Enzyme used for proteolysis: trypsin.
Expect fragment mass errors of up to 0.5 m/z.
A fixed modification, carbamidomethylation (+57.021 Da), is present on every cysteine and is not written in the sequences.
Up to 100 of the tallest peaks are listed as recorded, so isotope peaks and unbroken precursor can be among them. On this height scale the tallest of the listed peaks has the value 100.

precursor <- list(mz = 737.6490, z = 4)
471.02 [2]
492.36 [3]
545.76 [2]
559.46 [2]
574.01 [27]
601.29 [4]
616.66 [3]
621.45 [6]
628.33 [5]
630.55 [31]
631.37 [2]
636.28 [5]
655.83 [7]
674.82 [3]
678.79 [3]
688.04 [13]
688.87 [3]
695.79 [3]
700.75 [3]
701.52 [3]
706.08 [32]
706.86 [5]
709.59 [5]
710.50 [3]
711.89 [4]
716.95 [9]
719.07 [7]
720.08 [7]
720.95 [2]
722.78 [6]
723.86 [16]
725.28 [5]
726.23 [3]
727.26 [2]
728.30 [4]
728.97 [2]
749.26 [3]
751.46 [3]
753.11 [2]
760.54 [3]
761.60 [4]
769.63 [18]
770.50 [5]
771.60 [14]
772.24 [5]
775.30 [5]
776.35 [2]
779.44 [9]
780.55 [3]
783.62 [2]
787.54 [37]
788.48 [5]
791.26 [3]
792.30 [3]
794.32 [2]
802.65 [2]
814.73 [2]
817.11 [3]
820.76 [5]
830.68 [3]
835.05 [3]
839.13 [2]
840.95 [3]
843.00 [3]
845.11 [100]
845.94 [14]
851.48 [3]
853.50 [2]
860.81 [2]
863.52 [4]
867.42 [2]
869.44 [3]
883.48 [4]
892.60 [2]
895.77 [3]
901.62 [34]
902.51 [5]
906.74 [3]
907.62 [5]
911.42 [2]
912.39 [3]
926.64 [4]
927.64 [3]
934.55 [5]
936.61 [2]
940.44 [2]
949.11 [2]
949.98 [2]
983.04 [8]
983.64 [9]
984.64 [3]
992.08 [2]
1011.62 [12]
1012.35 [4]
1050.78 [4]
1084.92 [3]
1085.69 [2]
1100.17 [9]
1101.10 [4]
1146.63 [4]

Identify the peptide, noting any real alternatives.
IVRPLTVFGYLDYPAGHAEVLFENVK
Posterior probability: 99%
Lower-ranked matches: nothing close

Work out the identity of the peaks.
b10++: 574.01
b11++: 630.55
y5: 636.28
b12++: 688.04
y13++: 706.08
y19+++: 723.86
b13++: 769.63
b21+++: 771.60
b7: 779.44
b7 13C: 780.55
y14++: 787.54
y15++: 845.11
y16++: 901.62
b8: 926.64
b8 13C: 927.64
y17++: 983.04
b9: 983.64
b9 13C: 984.64
y18++: 1011.62
b20++: 1100.17
b10: 1146.63

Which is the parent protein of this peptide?
Acyl-CoA dehydrogenase family member 10 (CGI_10016329, K1PQB4), residues 870 to 895 (other genes whose proteins hold it: 5).